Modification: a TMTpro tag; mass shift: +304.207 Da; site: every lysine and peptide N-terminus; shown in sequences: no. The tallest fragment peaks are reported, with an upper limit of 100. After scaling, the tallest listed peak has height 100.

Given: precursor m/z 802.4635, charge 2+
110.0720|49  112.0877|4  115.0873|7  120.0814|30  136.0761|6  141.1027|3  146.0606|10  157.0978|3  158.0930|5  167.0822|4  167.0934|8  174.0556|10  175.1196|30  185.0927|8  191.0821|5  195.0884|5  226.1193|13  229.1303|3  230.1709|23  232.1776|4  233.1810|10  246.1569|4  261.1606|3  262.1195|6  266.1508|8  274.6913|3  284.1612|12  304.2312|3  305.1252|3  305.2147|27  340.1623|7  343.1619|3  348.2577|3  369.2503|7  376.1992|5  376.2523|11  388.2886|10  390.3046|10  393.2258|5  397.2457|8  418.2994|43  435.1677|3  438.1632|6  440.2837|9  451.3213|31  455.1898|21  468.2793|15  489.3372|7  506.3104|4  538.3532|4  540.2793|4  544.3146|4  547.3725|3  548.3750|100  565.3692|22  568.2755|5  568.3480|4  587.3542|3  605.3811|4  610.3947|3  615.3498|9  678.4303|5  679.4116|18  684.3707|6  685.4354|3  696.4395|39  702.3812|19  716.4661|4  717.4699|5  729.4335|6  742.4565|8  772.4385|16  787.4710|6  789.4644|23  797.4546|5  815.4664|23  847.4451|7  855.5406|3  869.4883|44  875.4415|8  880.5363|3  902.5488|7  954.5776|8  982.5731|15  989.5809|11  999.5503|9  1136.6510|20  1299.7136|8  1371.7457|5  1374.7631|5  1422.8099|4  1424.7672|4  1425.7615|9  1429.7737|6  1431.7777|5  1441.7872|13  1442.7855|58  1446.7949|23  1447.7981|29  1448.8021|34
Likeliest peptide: YFSLPSVIFAR
P(correct): 99%
Close rivals: -
Elemental formula: C72[13C]7H119N15[15N]2O18
Precursor error: +1.9 ppm
Protein match: UDP-glucuronosyltransferase 1A9 (Ugt1a9, Q62452)
Organism: Mus musculus
Interpreted peaks: 175.1196: y1 | 246.1569: y2 | 393.2258: y3 | 506.3104: y4 | 605.3811: y5 | 789.4644: y7 | 902.5488: y8 | 989.5809: y9 | 1136.6510: y10 | 468.2793: b1 | 615.3498: b2 | 702.3812: b3 | 815.4664: b4 | 999.5503: b6 | 158.0930: y1-NH3 | 229.1303: y2-NH3 | 376.1992: y3-NH3 | 772.4385: y7-NH3 | 684.3707: b3-H2O | 797.4546: b4-H2O | 440.2837: a1 | 587.3542: a2 | 787.4710: a4 | 266.1508: PSV-H2O internal | 284.1612: PSV internal | 397.2457: LPSV internal | 544.3146: PSVIF internal | 112.0877: imm. R-NH3 | 120.0814: imm. F | 136.0761: imm. Y | 305.2147: tag ion

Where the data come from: Sample organism: Mus musculus. Experimental condition: run type: fraction series; material: liver; fraction: 22. Cleavage enzyme: trypsin. Note that the data were acquired on Orbitrap Exploris 480 with HCD fragmentation.